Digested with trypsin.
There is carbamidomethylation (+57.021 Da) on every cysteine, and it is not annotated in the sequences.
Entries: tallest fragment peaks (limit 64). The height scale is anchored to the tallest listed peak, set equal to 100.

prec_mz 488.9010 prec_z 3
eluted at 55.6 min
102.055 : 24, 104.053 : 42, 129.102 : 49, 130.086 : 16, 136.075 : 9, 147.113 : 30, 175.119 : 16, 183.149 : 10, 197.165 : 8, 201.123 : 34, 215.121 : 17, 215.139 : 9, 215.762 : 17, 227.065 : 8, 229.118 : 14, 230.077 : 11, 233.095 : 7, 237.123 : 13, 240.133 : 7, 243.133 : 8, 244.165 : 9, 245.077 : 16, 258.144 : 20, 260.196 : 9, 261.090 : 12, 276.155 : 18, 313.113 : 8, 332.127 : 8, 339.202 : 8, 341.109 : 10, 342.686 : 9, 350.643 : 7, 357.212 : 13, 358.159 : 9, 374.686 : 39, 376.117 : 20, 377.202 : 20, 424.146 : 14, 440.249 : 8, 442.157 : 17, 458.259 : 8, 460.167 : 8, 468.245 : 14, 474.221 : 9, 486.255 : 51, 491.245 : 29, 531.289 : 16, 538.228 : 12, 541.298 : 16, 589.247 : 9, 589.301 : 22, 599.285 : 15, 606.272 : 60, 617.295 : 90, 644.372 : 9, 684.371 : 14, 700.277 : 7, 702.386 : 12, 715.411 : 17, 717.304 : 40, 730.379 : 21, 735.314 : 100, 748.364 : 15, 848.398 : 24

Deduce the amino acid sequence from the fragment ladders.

Precursor: m/z 488.9010; charge: 3+; neutral mass: 1463.681 Da.

The y ladder begins at 19.018 (water plus a proton) and is read from the C-terminus:
y1 147.113: +128.095 = K
y2 276.155: +129.042 = E
y3 377.202: +101.047 = T
y4 491.245: +114.043 = N
y5 606.272: +115.027 = D
y6 735.314: +129.042 = E
y7 848.398: +113.084 = L/I
Remaining mass between the last y ion and MH+: 616.29 = residues not identified by this step

b series read N-terminus first; origin at a proton (1.007):
b? 357.212: +356.205 = residues not identified by this step
b? 486.255: +129.043 = E
b? 617.295: +131.040 = M
b? 730.379: +113.084 = L/I

The steps fix [356.205]EMLEDNTEK, where a mass stands for residues that they leave open. Mass does not tell L from I, so L stands for either.

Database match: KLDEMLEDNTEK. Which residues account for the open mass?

Gap 356.205 -> KLD (356.206)
The peptide's calculated mass is 1463.681 Da.

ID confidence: very high, 99%
Ions assigned:
102.055 immonium E
104.053 immonium M
129.102 y1-H2O
130.086 y1-NH3
147.113 y1
201.123 internal LD-CO
215.139 internal LE-CO
227.065 internal DE-H2O
229.118 internal LD
230.077 internal DN
233.095 internal EM-CO
237.123 y4-H2O^2
243.133 internal LE
245.077 internal DE
258.144 y2-H2O
261.090 internal EM
276.155 y2
339.202 b3-H2O
357.212 b3
358.159 internal LDE
376.117 internal DEM
377.202 y3
458.259 a4
460.167 internal EDNT
468.245 b4-H2O
474.221 y4-NH3
486.255 b4
491.245 y4
589.247 y5-NH3
589.301 a5
599.285 b5-H2O
606.272 y5
617.295 b5
702.386 a6
717.304 y6-H2O
730.379 b6
735.314 y6
848.398 y7